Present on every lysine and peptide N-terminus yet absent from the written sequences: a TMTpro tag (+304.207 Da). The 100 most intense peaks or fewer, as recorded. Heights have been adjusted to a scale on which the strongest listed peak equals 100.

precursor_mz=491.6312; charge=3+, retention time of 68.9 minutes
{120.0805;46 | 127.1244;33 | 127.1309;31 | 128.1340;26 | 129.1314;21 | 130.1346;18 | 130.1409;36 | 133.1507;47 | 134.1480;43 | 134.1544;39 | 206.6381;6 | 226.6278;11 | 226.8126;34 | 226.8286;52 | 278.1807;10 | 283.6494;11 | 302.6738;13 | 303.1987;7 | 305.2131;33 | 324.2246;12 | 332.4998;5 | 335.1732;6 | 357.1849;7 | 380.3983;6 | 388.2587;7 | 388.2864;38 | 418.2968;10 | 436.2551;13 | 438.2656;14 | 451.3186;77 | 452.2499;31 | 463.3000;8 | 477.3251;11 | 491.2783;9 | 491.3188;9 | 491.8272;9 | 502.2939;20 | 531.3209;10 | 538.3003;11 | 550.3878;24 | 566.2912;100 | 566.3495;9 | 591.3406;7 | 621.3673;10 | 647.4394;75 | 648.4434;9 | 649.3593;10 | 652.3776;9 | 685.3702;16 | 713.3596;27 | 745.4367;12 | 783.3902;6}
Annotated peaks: y1+ 451.3186 | y2+ 550.3878 | y3+ 647.4394 | y3++ 324.2246 | b1+ 452.2499 | b2+ 566.2912 | b3+ 713.3596 | b2-CH4SO+ 502.2939 | b3-CH4SO+ 649.3593 | a2+ 538.3003 | a3+ 685.3702 | F immonium 120.0805 | tag ion 305.2131 | tag reporter 127.1244 | tag reporter 127.1309 | tag reporter 128.1340 | tag reporter 129.1314 | tag reporter 130.1346 | tag reporter 130.1409 | tag reporter 133.1507 | tag reporter 134.1480 | tag reporter 134.1544 | y3+ iso1 648.4434
Leading candidate: M(ox)NFLPVK
Confidence: confident
Molecular formula: C56[13C]14H115N11[15N]4O16S; Share of listed intensity explained: 69%; Bond coverage: 6 of 6; Precursor neutral mass: 1471.872 Da; Stretches of unproven order: none

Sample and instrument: Digestion: trypsin. Mass spectrometer: Orbitrap Fusion Lumos.